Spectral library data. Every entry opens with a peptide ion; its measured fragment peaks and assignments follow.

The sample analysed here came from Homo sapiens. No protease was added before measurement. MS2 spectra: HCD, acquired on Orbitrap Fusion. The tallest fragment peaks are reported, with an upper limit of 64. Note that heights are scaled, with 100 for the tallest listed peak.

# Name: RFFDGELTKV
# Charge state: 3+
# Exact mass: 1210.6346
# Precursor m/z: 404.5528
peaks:
86.096,17 "imm. L/I"
87.055,5
88.039,2 "imm. D"
102.055,4 "imm. E"
112.087,1 "imm. R-NH3"
118.086,6 "y1"
120.081,15 "imm. F"
128.107,4
129.102,29
146.606,2
146.615,3
146.623,1
157.108,1
169.097,1
173.129,97
175.108,6
183.149,2
186.124,16
187.071,2
201.124,28
205.097,2
219.149,3
230.150,6
230.660,3 "y4(2+)"
246.181,5 "y2"
247.144,3
256.166,2
257.197,1
259.156,4
267.182,10
275.151,1
276.182,3 "a2"
285.192,11
287.151,1 "b2-NH3"
304.177,6 "b2"
322.177,3
347.229,9 "y3"
360.728,4
395.239,3
421.245,1
422.248,2
423.251,4 "a3"
432.261,5
433.264,6
451.246,7 "b3"
460.314,11 "y4"
486.312,2
489.282,1
490.285,3
494.288,2
550.343,2
566.273,11 "b4"
571.345,1 "y5-H2O"
589.355,3 "y5"
606.362,32
607.365,100
623.294,11 "b5"
633.380,5
646.377,1 "y6"
690.401,6
720.448,2
724.341,2 "a6"
734.326,4 "b6-H2O"
752.336,8 "b6"
Conf.: 99%

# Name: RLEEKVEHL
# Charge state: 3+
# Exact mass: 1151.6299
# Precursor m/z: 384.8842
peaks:
84.044,16 "imm. E-H2O"
84.080,41 "imm. K-NH3"
86.096,44 "imm. L/I"
102.055,18 "imm. E"
102.091,6
110.071,100 "imm. H"
112.087,11 "imm. R-NH3"
120.080,18
129.102,54
132.102,17 "y1"
156.077,9
157.108,13
173.486,6
176.118,7
183.149,10
195.113,8
210.160,7
211.144,6
221.103,15
223.155,6
225.043,8
225.171,34
239.095,10
240.134,11 "y4-H2O(2+)"
242.198,14 "a2"
249.098,21 "EH-H2O internal"
251.150,9 "y2-H2O"
253.166,8 "b2-NH3"
267.109,17 "EH internal"
269.161,36 "y2"
270.192,29 "b2"
295.103,10
314.026,13
331.855,7
334.728,7
341.186,14
354.213,7
366.177,11 "VEH internal"
368.702,9 "y6-H2O(2+)"
369.218,11 "b6-H2O(2+)"
371.240,31 "a3"
377.708,18 "y6(2+)"
378.881,7 "precursor-H2O(3+)"
380.193,10 "y3-H2O"
381.223,5 "b3-H2O"
382.209,7 "b3-NH3"
398.203,10 "y3"
399.235,59 "b3"
442.745,5 "b7(2+)"
483.257,5
488.766,9
497.274,38 "y4"
500.283,23 "a4"
502.269,5 "b8-H2O(2+)"
511.275,55 "b8(2+)"
520.281,6
528.278,36 "b4"
545.305,18
625.367,5 "y5"
639.347,5 "b5-NH3"
656.373,15 "b5"
727.448,5
765.402,5
884.484,5 "b7"
Conf.: 99%

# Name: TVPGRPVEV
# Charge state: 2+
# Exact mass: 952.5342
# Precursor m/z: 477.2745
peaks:
83.713,2
84.044,5 "imm. E-H2O"
84.081,6
86.096,19
90.055,2
101.071,6
102.055,4 "imm. E"
110.071,9
112.087,4 "imm. R-NH3"
118.086,12 "y1"
120.065,3
128.107,3
129.102,12
136.076,2
138.055,4
155.082,4 "PG internal"
161.092,2
169.134,2 "VP-CO internal"
173.092,3
173.129,62 "a2"
173.482,6
175.108,5
183.113,3 "b2-H2O"
197.104,2
197.129,2 "VP internal"
199.181,6
201.070,2
201.087,2
201.124,23 "b2"
227.176,2
229.119,7 "y2-H2O"
240.158,7
270.109,3
294.157,5
311.183,6 "PGR internal"
312.168,2
318.677,10
334.192,2
338.181,2
356.193,2
361.154,3
377.217,100 "y7(2+)"
432.723,3
468.245,4
479.310,4
491.074,2
507.304,5 "PGRPV internal"
539.295,2
565.347,4
593.341,9
608.353,3 "b6"
626.314,2
635.315,2
636.347,11 "PGRPVE internal"
654.358,7
656.373,8 "y6"
667.377,6
669.322,4
727.337,7
734.384,2
753.425,90 "y7"
782.401,3
793.398,4
840.416,3
Conf.: 99%

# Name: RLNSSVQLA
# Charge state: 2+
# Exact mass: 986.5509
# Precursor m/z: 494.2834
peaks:
84.044,15 "imm. Q-NH3"
86.096,64 "imm. L/I"
87.269,3
90.055,4 "y1"
101.071,16 "imm. Q"
110.071,6
118.086,3
129.066,3
129.102,4
136.076,3
157.134,7
169.134,7
173.128,2
185.129,3 "y2-H2O"
197.129,5
200.103,4
203.139,26 "y2"
225.171,3
228.135,3 "LN internal"
233.132,10
261.127,4
261.643,3
270.193,2 "b2"
270.648,3 "b5-H2O(2+)"
312.156,3
313.187,3 "y3-H2O"
320.182,4 "b6-H2O(2+)"
329.188,5 "b6(2+)"
331.198,4 "y3"
376.154,5
384.235,3 "b3"
393.217,20 "b7(2+)"
425.236,2
436.234,2
440.753,3 "b8-H2O(2+)"
441.246,7 "b8-NH3(2+)"
449.759,32 "b8(2+)"
461.762,3
471.268,4 "b4"
485.276,3 "precursor-H2O(2+)"
512.300,2
513.278,2
530.305,6 "a5"
540.289,15 "b5-H2O"
558.300,27 "b5"
610.367,21
611.370,31
629.373,23 "a6"
657.368,35 "b6"
671.346,3
674.394,7
725.393,4
726.396,7
740.406,3
742.421,2
757.430,17 "a7"
768.401,3 "b7-NH3"
770.412,4
776.424,3
785.425,100 "b7"
787.408,3
802.418,3
849.462,2
898.509,2 "b8"
Conf.: 99%

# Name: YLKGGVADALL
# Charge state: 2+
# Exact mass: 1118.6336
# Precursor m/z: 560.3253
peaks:
84.045,2
84.081,17 "imm. K-NH3"
86.092,3
86.094,4
86.097,100 "imm. L/I"
97.273,2
101.072,3
110.072,2
120.082,9
129.103,17
132.103,20 "y1"
136.077,22 "imm. Y"
157.135,8 "AL-CO internal"
173.130,2
185.130,5 "AL internal"
187.073,2 "AD internal"
187.146,12
214.121,2 "GGV internal"
215.141,3
228.136,2 "GVA internal"
243.136,2
245.188,12 "y2"
249.162,12 "a2"
258.111,3 "ADA internal"
277.157,6 "b2"
300.158,2 "DAL internal"
314.221,2
342.216,3 "KGGV internal"
400.187,2
402.720,5 "b8(2+)"
405.254,2 "b3"
413.254,5
421.259,2
424.241,3
438.239,16 "b9(2+)"
471.224,2
476.291,3
480.784,13
494.781,29 "b10(2+)"
506.781,3
510.274,2
528.283,8
534.346,3
551.321,4 "precursor-H2O(2+)"
584.307,2
599.321,13
618.367,7 "b6"
641.369,2
662.405,3
689.404,7 "b7"
712.406,7
786.422,2 "b8-H2O"
791.448,3
804.432,18 "b8"
806.423,2
842.452,2
843.500,9 "y9"
847.474,2 "a9"
857.456,3 "b9-H2O"
875.470,63 "b9"
905.492,12
913.486,2
931.497,2
988.555,19 "b10"
Conf.: 99%